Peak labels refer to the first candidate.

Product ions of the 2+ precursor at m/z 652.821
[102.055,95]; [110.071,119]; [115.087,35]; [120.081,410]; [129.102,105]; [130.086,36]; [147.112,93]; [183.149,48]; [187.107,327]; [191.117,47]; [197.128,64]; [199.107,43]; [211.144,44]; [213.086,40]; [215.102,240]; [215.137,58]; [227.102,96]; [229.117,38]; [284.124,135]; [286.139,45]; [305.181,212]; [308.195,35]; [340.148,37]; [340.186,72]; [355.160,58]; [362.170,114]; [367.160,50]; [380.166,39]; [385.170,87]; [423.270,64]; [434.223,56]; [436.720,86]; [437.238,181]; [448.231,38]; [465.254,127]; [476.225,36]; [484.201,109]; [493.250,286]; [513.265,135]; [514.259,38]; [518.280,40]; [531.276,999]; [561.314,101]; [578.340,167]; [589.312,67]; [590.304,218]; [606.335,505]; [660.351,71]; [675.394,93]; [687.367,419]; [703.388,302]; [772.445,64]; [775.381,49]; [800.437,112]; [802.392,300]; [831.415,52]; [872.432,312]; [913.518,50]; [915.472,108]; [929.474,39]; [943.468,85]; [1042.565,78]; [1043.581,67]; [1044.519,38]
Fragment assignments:
- y_1, 147.112
- y_4, 518.280
- y_5, 589.312
- y_6, 660.351
- y_7, 775.381
- y_8, 872.432
- y_8++, 436.720
- y_9, 943.468
- b_2, 215.102
- b_3, 362.170
- y_1-H2O, 129.102
- y_1-NH3, 130.086
- a_2, 187.107
- int. APD, 284.124
- int. APDA, 355.160
- int. PDAAE, 484.201
- imm E, 102.055
- imm F, 120.081
Peptide candidates:
1. DVFAPDAAEIEK, probability 0.99
Modified residues: none
Molecular formula: C58H89N13O21
Explained intensity: 29%
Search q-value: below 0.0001
Source protein: Lon protease (lon, A0AA87NS96)
Neutral mass: 1303.627 Da
Further peaks fit a co-eluting peptide: LGANHIPPLEIDGVPEGTK [z=3] - y_3 305.181, y_4 434.223, b_5 493.250, y_5 531.276, b_6 606.335, y_7 687.367, b_7 703.388, b_8 800.437, y_8 802.392, b_9 913.518, y_9 915.472, b_10 1042.565, y_10 1044.519

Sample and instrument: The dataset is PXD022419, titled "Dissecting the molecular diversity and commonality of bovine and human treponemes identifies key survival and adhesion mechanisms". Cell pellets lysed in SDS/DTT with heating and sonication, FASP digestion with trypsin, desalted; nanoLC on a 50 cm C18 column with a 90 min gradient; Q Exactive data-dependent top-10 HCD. Recorded for this sample: material: cell pellet. The digest was prepared with trypsin. Instrument | Q Exactive.